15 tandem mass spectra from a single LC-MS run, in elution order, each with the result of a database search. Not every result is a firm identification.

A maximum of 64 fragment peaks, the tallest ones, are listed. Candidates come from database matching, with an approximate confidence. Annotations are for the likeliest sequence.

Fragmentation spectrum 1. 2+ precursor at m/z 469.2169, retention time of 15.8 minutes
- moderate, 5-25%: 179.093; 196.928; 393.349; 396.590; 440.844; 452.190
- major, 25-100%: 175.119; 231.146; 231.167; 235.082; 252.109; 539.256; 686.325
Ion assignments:
175.119 y1
539.256 y5
686.325 y6
252.109 b2
235.082 b2-NH3
Match: NHFGSGYR, medium

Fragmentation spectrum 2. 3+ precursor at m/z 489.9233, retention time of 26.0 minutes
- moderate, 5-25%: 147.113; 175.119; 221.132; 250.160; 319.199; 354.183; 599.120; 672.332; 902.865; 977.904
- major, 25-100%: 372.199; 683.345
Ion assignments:
147.113 y1
319.199 y3
672.332 y6
372.199 b3
683.345 b6
Match: RQSPVDIDTHTAK, fairly high
Elemental formula: C61H102N20O22
Bond coverage: 5 of 12
Protein match: Carbonic anhydrase 2 (CA2, P00918)

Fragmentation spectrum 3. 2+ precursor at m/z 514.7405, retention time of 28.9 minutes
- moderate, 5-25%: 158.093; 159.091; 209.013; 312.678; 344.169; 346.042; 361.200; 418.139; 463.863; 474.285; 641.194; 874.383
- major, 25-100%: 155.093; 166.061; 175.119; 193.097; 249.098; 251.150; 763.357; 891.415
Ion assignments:
175.119 y1
361.200 y2
474.285 y3
763.357 y5
891.415 y6
158.093 y1-NH3
344.169 y2-NH3
874.383 y6-NH3
249.098 b2-NH3
418.139 int. QC(+57.02)E
159.091 immonium W
Match: HQC(+57.02)EIWR, high
Elemental formula: C44H65N15O12S
Bond coverage: 5 of 6
Protein match: Platelet-activating factor acetylhydrolase IB subunit alpha1 (PAFAH1B3, Q15102)

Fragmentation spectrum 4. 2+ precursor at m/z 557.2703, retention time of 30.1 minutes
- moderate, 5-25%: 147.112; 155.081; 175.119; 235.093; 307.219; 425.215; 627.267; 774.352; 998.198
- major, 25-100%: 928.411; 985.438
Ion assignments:
175.119 y1
425.215 y3
627.267 y5
774.352 y6
928.411 y8
985.438 y9
155.081 int. GP
Match: KGGPFSDSYR, high
Elemental formula: C49H72N14O16
Bond coverage: 6 of 9
Protein match: Carbonic anhydrase 1 (CA1, P00915)

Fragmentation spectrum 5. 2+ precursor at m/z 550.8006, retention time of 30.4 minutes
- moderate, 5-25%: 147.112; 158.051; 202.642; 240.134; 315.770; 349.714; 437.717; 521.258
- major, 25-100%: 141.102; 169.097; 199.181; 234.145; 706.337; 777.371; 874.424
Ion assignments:
147.112 y1
234.145 y2
521.258 y5
706.337 y7
777.371 y8
874.424 y9
437.717 y9++
199.181 a2
141.102 int. PA-CO
169.097 int. PA
240.134 int. PAA
Match: LIPAANTGESK, high
Elemental formula: C47H81N13O17
Bond coverage: 6 of 10
Protein match: 14-3-3 protein epsilon (YWHAE, P62258)

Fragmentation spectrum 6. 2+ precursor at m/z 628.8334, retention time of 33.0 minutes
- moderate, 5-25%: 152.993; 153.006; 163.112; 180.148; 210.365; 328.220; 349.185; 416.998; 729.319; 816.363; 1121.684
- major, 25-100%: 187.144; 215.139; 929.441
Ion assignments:
349.185 y3
729.319 y7
816.363 y8
929.441 y9
215.139 b2
328.220 b3
187.144 a2
Match: TILISAHGN(+0.98)SSR, fairly high
Elemental formula: C52H89N17O19
Bond coverage: 5 of 11
Protein match: Bisphosphoglycerate mutase (BPGM, P07738)

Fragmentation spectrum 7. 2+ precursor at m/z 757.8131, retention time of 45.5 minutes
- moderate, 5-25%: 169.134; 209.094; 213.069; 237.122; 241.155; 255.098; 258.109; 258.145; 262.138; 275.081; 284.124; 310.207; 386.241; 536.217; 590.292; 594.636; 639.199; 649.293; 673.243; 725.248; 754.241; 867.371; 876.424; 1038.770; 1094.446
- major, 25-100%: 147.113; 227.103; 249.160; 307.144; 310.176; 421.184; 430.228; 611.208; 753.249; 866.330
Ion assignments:
147.113 y1
307.144 y2
421.184 y3
536.217 y4
649.293 y5
876.424 y7
639.199 b5
753.249 b6
866.330 b7
1094.446 b9
213.069 a2
611.208 a5
725.248 a6
275.081 int. NC(+57.02)
Match: C(+39.99)PTC(+57.02)HNIIDNC(+57.02)K, medium

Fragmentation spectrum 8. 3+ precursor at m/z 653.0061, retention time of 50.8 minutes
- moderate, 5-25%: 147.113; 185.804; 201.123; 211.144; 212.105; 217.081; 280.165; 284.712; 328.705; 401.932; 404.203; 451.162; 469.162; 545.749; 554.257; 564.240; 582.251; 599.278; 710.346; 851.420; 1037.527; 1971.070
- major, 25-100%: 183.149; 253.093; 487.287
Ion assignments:
147.113 y1
487.287 y5
851.420 y8
1037.527 y10
253.093 b2
582.251 b5
710.346 b6
404.203 b7++
201.123 y2-NH3
564.240 b5-H2O
554.257 a5
183.149 int. PI-CO
211.144 int. PI
212.105 int. NP
217.081 int. DT
Match: HDTS(+27.99)LKPISVSYNPATAK, low; else HDT(+27.99)SLKPISVSYNPATAK, very low; else (+27.99)-HDTSLKPISVSYNPATAK, very low
Localization is not certain.
Protein match: Carbonic anhydrase 1 (CA1, P00915)

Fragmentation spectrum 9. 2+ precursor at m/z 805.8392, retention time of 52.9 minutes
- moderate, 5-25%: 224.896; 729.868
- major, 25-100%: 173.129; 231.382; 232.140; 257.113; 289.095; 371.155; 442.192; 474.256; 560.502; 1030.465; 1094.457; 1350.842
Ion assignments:
474.256 y4
257.113 b2
371.155 b3
442.192 b4
Match: (+27.99)-DINAYNC(+57.02)EEPTEK, low

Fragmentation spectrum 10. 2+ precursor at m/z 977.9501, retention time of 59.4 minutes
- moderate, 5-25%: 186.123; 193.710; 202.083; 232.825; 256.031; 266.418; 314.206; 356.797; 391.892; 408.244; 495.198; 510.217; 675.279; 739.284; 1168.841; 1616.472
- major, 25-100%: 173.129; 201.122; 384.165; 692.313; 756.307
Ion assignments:
384.165 y3
756.307 y6
201.122 b2
314.206 b3
495.198 y4-NH3
692.313 y6-CH4SO
739.284 y6-NH3
173.129 a2
202.083 int. SN
Match: SLLSNVEGDNAVPM(+15.99)QHNN, low

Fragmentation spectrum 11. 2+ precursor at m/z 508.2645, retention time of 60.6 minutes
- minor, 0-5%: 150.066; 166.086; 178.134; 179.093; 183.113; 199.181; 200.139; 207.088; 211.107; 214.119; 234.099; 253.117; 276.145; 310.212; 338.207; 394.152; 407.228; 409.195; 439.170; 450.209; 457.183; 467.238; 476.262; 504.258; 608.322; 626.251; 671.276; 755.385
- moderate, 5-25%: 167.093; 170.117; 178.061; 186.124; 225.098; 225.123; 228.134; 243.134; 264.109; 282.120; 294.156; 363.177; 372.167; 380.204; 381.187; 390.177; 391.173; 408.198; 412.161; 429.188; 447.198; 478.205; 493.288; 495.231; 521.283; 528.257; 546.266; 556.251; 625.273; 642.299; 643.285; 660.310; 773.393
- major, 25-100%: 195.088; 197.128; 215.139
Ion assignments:
166.086 y1
253.117 y2
390.177 y3
447.198 y4
546.266 y5
660.310 y6
773.393 y7
243.134 b2
372.167 y3-H2O
429.188 y4-H2O
528.257 y5-H2O
642.299 y6-H2O
643.285 y6-NH3
755.385 y7-H2O
225.123 b2-H2O
338.207 b3-H2O
215.139 a2
167.093 int. GH-CO
186.124 int. NV-CO
195.088 int. GH
200.139 int. IN-CO
207.088 int. HS-H2O
214.119 int. NV
225.098 int. HS
228.134 int. IN
264.109 int. GHS-H2O
282.120 int. GHS
294.156 int. VGH
381.187 int. VGHS
408.198 int. NVGH
Match: EIINVGHSF, high
Elemental formula: C46H70N12O14
Bond coverage: 7 of 8
Protein match: Carbonic anhydrase 1 (CA1, P00915)

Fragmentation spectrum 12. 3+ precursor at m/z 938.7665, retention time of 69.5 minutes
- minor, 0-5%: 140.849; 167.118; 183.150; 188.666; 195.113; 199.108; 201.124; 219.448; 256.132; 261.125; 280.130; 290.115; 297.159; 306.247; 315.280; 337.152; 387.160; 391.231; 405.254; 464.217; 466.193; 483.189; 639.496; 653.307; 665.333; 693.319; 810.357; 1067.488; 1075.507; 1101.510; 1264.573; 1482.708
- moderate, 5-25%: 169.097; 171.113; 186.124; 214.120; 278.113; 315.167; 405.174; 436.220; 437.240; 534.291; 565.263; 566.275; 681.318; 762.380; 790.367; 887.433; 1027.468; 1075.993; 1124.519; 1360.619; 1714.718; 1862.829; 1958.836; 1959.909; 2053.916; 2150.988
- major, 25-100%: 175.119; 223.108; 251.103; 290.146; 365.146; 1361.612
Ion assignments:
175.119 y1
290.146 y2
653.307 y11++
2150.988 y18
1075.993 y18++
1360.619 b12
1067.488 y18-NH3++
887.433 b8-H2O
810.357 b14-NH3++
1361.612 b12 13C
Match: ITTSMQKDTPQEM(+15.99)EQTRSAVDEDR as its M+2 isotope, very low; else ITTSMQKDTPQEM(+15.99)EQTRSAVEDDR as its M+2 isotope, very low
The peaks leave doubt about the order of one residue pair.

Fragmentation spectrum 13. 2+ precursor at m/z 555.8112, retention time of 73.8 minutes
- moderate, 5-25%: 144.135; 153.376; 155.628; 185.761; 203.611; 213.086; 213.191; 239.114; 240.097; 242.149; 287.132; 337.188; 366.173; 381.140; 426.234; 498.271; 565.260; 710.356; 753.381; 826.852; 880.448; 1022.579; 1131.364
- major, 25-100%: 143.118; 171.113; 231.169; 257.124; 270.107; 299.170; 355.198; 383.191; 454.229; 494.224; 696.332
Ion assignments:
231.169 y2
171.113 b2
299.170 b3
696.332 b7
880.448 b9
143.118 a2
242.149 int. GLA
270.107 int. PDG
383.191 int. PDGL
454.229 int. PDGLA
Match: AVQQPDGLAVL, low

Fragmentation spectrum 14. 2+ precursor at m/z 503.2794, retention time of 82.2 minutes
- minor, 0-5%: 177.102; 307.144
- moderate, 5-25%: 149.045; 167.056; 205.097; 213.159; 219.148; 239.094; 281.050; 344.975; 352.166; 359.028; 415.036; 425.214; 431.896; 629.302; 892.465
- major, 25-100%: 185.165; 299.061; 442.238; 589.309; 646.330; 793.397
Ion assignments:
442.238 y4
589.309 y5
646.330 y6
793.397 y7
892.465 y8
213.159 b2
425.214 y4-NH3
629.302 y6-NH3
185.165 a2
177.102 int. FG-CO
205.097 int. FG
352.166 int. FGF
Match: LVFGFLN(-17.03)GR, medium

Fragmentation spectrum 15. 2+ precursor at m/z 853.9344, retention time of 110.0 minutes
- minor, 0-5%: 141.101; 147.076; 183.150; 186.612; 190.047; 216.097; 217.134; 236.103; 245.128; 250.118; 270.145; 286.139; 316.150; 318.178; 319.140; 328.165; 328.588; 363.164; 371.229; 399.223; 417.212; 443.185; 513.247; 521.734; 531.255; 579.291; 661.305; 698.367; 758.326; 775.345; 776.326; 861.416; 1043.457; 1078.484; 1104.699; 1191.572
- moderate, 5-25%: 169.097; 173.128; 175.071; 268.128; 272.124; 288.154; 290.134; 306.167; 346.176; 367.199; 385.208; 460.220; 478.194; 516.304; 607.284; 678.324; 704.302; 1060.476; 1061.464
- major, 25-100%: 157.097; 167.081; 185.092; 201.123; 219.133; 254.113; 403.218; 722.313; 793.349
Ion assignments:
219.133 y2
306.167 y3
403.218 y4
516.304 y5
169.097 b2
417.212 b4
531.255 b5
678.324 b6
793.349 b7
1078.484 b10
1191.572 b11
201.123 y2-H2O
288.154 y3-H2O
385.208 y4-H2O
513.247 b5-H2O
775.345 b7-H2O
776.326 b7-NH3
1060.476 b10-H2O
1061.464 b10-NH3
141.101 a2
147.076 int. SS-CO
157.097 int. PS-CO
167.081 int. PS-H2O
175.071 int. SS
185.092 int. PS
216.097 int. TN
217.134 int. PF-CO
245.128 int. PF
254.113 int. PSS-H2O
268.128 int. PST-H2O
272.124 int. PSS
286.139 int. PST
328.165 int. PFT-H2O
346.176 int. PFT
363.164 int. FTN
399.223 int. PSTL
460.220 int. PFTN
478.194 int. TNFD
607.284 int. PFTNF
722.313 int. PFTNFD
Match: APFTNFDPSTLLPSSL, high
Elemental formula: C79H119N17O25
Bond coverage: 10 of 15
Protein match: Carbonic anhydrase 1 (CA1, P00915)

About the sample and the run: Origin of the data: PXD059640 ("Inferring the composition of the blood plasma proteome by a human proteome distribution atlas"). The sample derives from Homo sapiens. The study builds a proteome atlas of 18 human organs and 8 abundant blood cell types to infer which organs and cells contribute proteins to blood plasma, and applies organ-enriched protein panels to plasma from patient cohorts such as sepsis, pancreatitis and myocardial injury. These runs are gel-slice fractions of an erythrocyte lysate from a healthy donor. The protein sample was treated with trypsin for digestion. Instrument and fragmentation method: Q Exactive, HCD.